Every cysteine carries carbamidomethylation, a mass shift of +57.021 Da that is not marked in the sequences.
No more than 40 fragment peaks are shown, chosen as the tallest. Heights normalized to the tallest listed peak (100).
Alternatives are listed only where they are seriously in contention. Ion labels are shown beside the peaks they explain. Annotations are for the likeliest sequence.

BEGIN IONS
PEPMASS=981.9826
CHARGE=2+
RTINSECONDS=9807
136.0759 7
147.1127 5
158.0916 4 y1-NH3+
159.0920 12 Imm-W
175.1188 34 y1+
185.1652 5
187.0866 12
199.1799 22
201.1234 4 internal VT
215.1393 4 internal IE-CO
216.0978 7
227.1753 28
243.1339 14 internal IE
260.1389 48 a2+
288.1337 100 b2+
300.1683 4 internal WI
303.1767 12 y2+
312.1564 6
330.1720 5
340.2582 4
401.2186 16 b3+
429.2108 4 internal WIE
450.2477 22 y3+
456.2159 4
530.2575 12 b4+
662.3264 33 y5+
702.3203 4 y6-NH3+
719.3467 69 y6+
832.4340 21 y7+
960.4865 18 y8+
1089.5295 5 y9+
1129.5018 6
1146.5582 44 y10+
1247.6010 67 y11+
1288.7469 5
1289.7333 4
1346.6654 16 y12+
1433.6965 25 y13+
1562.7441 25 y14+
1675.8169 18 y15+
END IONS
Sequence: TWIESVTGEQIGPDFQR
Conf.: 0.99
PTMs: none | Molecular formula: C87H131N23O29 | Theoretical neutral mass: 1961.9483 Da | Mass error: +1.2 ppm | Matched intensity: 84% | Bonds covered: 14 of 16 | Protein match: Calponin (CNN2, A0A674G8U5) | Residues: 317-333 | Taxon: Taeniopygia guttata | Stretches of unproven order: T1-W2, P13-D14

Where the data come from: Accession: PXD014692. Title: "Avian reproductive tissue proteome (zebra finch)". The biological material was derived from Taeniopygia guttata. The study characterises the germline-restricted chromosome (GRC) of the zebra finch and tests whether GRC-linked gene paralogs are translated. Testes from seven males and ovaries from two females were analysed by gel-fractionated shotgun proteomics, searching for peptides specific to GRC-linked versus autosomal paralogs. Conditions of this sample: run type: fraction series; extract: RIPA buffer protein extract, SDS-PAGE in-gel tryptic digest. The protease used was trypsin. Peptides were fragmented with HCD and the spectra were recorded on Q Exactive.